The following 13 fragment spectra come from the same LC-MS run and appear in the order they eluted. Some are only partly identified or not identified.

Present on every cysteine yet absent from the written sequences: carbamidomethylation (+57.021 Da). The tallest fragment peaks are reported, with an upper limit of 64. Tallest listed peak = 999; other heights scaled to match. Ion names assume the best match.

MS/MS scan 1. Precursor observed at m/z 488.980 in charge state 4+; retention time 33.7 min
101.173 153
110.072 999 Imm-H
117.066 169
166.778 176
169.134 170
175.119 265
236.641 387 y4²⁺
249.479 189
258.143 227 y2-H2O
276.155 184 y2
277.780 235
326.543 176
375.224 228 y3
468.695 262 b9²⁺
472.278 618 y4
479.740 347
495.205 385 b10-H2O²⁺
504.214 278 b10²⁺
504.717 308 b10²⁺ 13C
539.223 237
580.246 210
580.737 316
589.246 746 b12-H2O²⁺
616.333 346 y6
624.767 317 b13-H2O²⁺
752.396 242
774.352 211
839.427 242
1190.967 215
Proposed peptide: DTEGHGTHTASTAAGSPVEK
Chance of being right: 90%
Calculated monoisotopic mass: 1951.8872 Da
Matched intensity: 60%
Organism: Physcomitrium patens

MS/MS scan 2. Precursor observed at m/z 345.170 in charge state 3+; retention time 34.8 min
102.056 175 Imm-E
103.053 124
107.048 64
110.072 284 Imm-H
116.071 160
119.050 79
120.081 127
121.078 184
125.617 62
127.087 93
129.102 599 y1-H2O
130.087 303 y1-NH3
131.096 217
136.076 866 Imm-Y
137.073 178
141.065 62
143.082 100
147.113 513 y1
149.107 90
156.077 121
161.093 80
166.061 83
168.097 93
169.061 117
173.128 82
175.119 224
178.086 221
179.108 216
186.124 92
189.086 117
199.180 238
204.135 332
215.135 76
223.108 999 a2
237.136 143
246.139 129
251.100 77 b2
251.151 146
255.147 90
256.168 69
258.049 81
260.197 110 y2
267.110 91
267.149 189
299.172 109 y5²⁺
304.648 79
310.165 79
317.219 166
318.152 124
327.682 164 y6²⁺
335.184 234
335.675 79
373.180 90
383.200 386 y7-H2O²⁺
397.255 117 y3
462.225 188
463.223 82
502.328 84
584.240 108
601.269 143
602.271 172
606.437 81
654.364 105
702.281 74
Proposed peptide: SYEGAEHLK
Chance of being right: 90%
Calculated monoisotopic mass: 1032.4876 Da
Matched intensity: 42%
Organism: Physcomitrium patens

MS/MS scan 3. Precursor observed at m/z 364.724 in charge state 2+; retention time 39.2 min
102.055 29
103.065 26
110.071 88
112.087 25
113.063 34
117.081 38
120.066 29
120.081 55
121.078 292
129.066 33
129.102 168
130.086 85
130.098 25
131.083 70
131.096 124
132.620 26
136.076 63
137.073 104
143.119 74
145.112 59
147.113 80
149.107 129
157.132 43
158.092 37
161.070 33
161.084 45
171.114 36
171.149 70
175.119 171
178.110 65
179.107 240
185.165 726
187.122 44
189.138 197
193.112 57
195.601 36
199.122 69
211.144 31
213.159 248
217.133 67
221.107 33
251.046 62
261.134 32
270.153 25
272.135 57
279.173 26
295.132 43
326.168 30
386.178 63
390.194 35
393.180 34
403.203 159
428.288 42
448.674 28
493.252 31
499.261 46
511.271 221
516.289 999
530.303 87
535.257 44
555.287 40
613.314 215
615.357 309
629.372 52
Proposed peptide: unassigned

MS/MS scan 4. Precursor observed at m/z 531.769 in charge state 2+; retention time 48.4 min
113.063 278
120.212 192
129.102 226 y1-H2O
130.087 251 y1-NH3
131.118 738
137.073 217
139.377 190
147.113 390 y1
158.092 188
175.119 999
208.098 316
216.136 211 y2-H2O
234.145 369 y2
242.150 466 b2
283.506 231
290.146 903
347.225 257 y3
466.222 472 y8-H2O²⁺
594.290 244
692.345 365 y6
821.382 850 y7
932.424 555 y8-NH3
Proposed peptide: LQESEELSK
Chance of being right: 95%
Calculated monoisotopic mass: 1061.5241 Da
Matched intensity: 50%
Organism: Physcomitrium patens

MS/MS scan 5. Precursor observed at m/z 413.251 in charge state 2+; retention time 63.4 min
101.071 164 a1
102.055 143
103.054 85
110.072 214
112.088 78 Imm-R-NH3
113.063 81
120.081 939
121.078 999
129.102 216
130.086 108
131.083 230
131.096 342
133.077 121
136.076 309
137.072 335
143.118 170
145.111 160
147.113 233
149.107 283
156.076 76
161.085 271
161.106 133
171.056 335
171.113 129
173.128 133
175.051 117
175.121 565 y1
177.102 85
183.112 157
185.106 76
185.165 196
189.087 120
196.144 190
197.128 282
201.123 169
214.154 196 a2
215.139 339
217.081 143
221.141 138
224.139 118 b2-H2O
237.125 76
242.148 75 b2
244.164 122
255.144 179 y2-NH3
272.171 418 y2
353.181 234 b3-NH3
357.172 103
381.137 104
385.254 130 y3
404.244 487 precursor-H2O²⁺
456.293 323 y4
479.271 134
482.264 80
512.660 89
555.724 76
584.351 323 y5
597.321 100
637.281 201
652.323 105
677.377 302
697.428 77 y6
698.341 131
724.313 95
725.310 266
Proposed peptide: QLQALPR
Chance of being right: 95%
Calculated monoisotopic mass: 824.4868 Da
Matched intensity: 25%

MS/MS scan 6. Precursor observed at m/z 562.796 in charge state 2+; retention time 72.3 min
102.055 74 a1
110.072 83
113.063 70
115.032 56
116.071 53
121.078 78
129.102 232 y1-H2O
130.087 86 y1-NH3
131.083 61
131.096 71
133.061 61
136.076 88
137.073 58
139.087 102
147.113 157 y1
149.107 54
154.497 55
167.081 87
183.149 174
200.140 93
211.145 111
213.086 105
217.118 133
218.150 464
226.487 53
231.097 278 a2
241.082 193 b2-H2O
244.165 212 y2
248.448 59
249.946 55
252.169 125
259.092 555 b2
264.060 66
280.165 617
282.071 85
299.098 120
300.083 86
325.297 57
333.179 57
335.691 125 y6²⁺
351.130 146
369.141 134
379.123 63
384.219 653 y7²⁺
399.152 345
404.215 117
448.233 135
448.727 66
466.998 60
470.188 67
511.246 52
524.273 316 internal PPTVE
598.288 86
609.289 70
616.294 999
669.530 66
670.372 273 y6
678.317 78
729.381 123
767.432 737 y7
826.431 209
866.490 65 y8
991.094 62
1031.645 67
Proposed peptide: EEVPPTVEPK
Chance of being right: 85%
Calculated monoisotopic mass: 1123.5761 Da
Matched intensity: 38%
Organism: Physcomitrium patens

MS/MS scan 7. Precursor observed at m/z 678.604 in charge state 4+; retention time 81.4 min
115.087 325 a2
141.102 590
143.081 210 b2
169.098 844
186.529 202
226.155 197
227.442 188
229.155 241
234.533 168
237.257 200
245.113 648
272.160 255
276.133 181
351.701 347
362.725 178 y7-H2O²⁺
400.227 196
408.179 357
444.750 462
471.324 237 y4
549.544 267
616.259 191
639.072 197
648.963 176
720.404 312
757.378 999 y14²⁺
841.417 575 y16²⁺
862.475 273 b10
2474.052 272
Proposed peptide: AAPAPKPASAPAPAPESVDDEEAAPVKK
Chance of being right: 60%

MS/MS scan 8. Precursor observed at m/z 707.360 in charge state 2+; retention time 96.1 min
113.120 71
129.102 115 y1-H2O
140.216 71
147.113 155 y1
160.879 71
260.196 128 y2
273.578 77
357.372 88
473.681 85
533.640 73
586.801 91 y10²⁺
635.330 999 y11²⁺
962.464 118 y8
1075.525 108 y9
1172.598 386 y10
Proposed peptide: SGPPLCEEGQVIK
Chance of being right: 90%
Calculated monoisotopic mass: 1412.6970 Da
Matched intensity: 80%
Organism: Physcomitrium patens

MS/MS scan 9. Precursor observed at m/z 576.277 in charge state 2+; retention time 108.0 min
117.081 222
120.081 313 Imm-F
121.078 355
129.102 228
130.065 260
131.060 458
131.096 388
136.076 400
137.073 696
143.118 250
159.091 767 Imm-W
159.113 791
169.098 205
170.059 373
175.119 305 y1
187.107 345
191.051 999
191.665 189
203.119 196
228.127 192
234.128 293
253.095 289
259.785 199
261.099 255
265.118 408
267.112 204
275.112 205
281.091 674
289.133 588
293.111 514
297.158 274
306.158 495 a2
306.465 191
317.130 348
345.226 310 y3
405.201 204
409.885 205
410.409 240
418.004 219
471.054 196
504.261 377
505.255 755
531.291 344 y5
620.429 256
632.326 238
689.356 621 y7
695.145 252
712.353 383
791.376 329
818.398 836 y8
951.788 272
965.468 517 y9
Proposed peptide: WFEGTADAVR
Chance of being right: 98%
Calculated monoisotopic mass: 1150.5407 Da
Matched intensity: 23%

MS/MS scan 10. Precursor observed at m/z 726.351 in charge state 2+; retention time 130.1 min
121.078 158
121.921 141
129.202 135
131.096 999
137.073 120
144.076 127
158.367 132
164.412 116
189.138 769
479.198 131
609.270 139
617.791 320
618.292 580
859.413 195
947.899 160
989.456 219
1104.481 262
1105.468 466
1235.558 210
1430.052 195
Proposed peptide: no reliable match

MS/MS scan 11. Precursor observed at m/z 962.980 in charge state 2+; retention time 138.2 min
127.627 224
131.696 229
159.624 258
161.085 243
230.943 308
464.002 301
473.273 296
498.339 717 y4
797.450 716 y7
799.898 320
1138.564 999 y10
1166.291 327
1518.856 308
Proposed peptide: GQTQAMAVPEDPSDPLLR
Chance of being right: 60%

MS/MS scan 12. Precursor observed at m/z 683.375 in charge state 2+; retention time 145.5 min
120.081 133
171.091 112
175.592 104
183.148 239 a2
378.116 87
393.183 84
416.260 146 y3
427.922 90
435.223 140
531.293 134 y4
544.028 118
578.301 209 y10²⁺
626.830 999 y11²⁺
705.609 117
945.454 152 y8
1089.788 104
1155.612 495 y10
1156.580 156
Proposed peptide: IPPLGDIEDLQR
Chance of being right: 90%
Calculated monoisotopic mass: 1364.7300 Da
Matched intensity: 66%
Organism: Physcomitrium patens

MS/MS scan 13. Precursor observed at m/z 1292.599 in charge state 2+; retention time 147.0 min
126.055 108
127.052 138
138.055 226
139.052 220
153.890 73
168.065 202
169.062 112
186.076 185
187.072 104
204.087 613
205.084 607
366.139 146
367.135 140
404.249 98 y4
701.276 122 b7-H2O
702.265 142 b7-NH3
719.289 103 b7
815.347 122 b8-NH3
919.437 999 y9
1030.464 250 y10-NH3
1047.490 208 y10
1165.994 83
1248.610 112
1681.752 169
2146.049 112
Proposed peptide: SNTETGEIAGTFESIQPSDTDLGSK
Chance of being right: 60%

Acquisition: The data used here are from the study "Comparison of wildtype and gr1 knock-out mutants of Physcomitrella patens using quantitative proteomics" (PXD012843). Species of origin: Physcomitrium patens. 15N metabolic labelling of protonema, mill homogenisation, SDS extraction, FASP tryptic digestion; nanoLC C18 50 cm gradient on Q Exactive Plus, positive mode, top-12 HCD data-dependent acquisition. Peptides were generated by digestion with trypsin. Fragmentation method: HCD.